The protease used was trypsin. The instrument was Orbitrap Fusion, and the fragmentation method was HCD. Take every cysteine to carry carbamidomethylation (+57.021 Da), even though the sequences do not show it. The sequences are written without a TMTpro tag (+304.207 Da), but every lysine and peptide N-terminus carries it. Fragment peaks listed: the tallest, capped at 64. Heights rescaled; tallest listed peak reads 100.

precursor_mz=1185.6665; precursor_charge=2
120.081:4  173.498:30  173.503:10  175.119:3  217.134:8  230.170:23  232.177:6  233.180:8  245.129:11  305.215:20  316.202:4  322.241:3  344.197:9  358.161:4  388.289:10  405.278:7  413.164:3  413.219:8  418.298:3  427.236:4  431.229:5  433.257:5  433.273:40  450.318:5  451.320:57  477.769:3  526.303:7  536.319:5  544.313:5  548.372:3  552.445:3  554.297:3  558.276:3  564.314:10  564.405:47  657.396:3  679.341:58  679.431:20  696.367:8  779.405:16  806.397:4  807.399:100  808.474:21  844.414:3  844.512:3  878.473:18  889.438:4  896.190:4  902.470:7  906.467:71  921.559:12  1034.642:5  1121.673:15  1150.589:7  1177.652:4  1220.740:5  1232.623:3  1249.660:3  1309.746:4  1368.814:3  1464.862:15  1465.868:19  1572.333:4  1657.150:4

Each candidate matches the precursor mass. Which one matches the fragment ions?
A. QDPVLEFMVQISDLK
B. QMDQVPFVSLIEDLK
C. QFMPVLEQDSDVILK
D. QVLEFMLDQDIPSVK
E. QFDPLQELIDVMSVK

Pick B, QMDQVPFVSLIEDLK.

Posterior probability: 0.99
Fragment assignments:
451.32,y1
564.41,y2
679.43,y3
808.47,y4
921.56,y5
1034.64,y6
1121.67,y7
1220.74,y8
1464.86,y10
433.27,b1
564.31,b2
679.34,b3
807.40,b4
906.47,b5
1150.59,b7
1249.66,b8
889.44,b5-NH3
1232.62,b8-NH3
405.28,a1
536.32,a2
779.41,a4
878.47,a5
217.13,internal-PF-CO
245.13,internal-PF
344.20,internal-VPF
358.16,internal-IED
431.23,internal-PFVS
544.31,internal-PFVSL
657.40,internal-PFVSLI
120.08,imm(F)
305.22,whole tag
1465.87,y10 isotope